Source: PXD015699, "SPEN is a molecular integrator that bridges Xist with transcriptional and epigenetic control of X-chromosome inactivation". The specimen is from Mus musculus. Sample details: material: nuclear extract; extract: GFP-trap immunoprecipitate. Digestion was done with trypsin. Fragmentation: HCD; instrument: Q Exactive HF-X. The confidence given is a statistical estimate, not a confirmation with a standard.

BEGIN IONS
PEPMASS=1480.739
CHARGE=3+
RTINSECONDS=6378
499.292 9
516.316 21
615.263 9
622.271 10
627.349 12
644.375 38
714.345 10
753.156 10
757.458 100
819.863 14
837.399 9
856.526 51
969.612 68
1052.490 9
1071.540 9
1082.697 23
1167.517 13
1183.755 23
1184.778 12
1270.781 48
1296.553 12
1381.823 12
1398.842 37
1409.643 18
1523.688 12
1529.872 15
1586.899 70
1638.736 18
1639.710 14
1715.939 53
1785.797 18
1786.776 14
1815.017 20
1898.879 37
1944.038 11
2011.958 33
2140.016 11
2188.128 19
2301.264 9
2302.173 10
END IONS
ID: YSEELKSSQDELNDFIIQLDEEVEGMQSTILVLQQQLK [confident, 99%]
Elemental formula: C193H311N47O70S
Monoisotopic mass: 4439.1942 Da
Matched intensity: 90%
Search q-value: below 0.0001
Protein: Pre-mRNA-splicing regulator WTAP (Wtap, Q9ER69)
Taxon: Mus musculus
Annotated peaks: 516.316 y4, 644.375 y5, 757.458 y6, 856.526 y7, 969.612 y8, 1082.697 y9, 1183.755 y10, 1270.781 y11, 1398.842 y12, 1529.872 y13, 1586.899 y14, 1715.939 y15, 1815.017 y16, 1944.038 y17, 2188.128 y19, 622.271 b5, 837.399 b7, 1052.490 b9, 1167.517 b10, 1296.553 b11, 1409.643 b12, 1523.688 b13, 1638.736 b14, 819.863 b14^2, 1785.797 b15, 1898.879 b16, 2011.958 b17, 2140.016 b18, 499.292 y4-17, 627.349 y5-17, 1381.823 y12-17